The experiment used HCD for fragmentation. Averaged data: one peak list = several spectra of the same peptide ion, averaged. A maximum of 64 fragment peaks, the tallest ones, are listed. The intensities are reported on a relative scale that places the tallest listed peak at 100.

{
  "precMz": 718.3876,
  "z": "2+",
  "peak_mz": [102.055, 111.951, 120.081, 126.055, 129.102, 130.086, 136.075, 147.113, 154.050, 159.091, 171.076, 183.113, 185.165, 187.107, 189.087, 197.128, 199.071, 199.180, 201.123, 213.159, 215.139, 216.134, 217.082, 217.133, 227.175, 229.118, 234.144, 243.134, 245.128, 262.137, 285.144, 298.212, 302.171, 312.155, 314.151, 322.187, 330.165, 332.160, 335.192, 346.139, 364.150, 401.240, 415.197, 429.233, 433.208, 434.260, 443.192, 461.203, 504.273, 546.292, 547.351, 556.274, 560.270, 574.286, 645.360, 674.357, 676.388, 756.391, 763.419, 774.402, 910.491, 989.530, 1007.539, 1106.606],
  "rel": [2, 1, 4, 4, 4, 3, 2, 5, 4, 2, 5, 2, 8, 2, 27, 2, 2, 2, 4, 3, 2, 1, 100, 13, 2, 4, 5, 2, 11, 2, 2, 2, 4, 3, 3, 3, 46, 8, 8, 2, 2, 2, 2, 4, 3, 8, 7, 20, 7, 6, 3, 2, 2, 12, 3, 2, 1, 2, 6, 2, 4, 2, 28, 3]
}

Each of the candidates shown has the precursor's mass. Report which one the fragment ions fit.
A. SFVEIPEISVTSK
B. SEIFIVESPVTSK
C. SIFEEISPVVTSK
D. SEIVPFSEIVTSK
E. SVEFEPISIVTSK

The answer is SEIVPFSEIVTSK, option D.

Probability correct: 99%
Annotation: 102.055 (Imm-E) | 120.081 (Imm-F) | 129.102 (y1-H2O) | 130.086 (y1-NH3) | 147.113 (y1) | 183.113 (int VT-H2O) | 185.165 (int IV-CO) | 189.087 (a2) | 197.128 (int VP) | 199.071 (b2-H2O) | 201.123 (int VT) | 213.159 (int IV) | 215.139 (int EI-CO) | 216.134 (y2-H2O) | 217.082 (b2) | 217.133 (int PF-CO) | 234.144 (y2) | 243.134 (int EI) | 245.128 (int PF) | 302.171 (a3) | 312.155 (b3-H2O) | 314.151 (int PFS-H2O) | 330.165 (b3) | 332.160 (int PFS) | 335.192 (y3) | 346.139 (int FSE-H2O) | 364.150 (int FSE) | 401.240 (a4) | 429.233 (b4) | 434.260 (y4) | 461.203 (int PFSE) | 504.273 (y9++) | 574.286 (int PFSEI) | 676.388 (y6) | 763.419 (y7) | 910.491 (y8) | 989.530 (y9-H2O) | 1007.539 (y9) | 1106.606 (y10)